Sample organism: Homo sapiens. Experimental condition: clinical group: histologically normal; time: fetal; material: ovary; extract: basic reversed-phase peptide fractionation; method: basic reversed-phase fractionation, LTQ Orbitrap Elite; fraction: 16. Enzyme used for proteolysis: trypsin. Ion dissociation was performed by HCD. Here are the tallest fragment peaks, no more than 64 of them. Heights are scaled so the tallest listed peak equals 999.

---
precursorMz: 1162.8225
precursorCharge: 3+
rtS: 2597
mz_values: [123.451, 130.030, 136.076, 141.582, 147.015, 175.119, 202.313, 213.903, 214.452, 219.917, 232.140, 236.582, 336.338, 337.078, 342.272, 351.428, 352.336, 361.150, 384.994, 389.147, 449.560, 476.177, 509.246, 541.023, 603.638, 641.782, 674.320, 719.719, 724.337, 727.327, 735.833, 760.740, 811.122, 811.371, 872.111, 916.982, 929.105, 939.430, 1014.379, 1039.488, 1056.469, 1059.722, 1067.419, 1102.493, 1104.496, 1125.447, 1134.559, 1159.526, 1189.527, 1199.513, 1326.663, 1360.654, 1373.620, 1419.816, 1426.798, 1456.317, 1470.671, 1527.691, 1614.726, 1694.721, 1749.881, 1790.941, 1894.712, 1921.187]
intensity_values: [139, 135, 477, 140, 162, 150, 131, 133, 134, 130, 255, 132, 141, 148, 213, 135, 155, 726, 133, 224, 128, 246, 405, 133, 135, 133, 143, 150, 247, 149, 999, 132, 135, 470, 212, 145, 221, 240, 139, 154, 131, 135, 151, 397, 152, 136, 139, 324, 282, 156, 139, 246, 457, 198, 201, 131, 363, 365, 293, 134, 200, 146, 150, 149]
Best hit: [Gln->pyro-Glu]-QGGYSQSNYNSPGSGQNYSGPPSSYQSSQGGYGR 0.90
Mods: cyclisation to pyroglutamate on the N-terminus
Monoisotopic mass: 3485.4417 Da
Mass error: +1.1 ppm
Backbone bonds with an ion: 15 of 33
Source protein: Interleukin enhancer-binding factor 3 (ILF3, Q12906)
Location: 850-883
Fragment matches: immonium Y (136.076), y1 (175.119), y2 (232.140), a4 (361.150), b4 (389.147), b5 (476.177), y5 (509.246), y7 (724.337), y14-NH3++ (727.327), y14++ (735.833), y8 (811.371), y9 (939.430), y10 (1102.493), y23++ (1159.526), y11 (1189.527), y13 (1373.620), y14 (1470.671), y15 (1527.691), y16 (1614.726)